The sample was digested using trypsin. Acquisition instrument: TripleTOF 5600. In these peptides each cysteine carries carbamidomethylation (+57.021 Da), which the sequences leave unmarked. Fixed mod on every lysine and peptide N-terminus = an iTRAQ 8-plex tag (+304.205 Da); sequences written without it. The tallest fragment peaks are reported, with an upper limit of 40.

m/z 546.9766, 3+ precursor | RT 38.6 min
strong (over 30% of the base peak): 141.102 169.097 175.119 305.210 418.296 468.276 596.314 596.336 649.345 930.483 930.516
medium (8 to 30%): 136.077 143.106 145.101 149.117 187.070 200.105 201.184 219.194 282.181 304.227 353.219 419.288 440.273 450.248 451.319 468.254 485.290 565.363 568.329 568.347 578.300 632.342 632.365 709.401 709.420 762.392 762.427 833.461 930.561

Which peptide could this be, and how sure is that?
YQIPALAQAGFR (0.99)

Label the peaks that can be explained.
175.119 -> y1, 450.248 -> y4, 578.300 -> y5, 649.345 -> y6, 762.427 -> y7, 833.461 -> y8, 930.516 -> y9, 468.276 -> b1, 596.336 -> b2, 709.420 -> b3, 568.347 -> a2, 141.102 -> internal-PA-CO, 169.097 -> internal-PA, 200.105 -> internal-AQ, 282.181 -> internal-IPA, 353.219 -> internal-PALA, 136.077 -> Imm-Y

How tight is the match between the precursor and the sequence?
The calculated value is m/z 546.9805, and the resulting error is -7.1 ppm.

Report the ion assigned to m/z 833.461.
m/z 833.461 corresponds to y8, i.e. the last 8 residues (ALAQAGFR), charge 1+.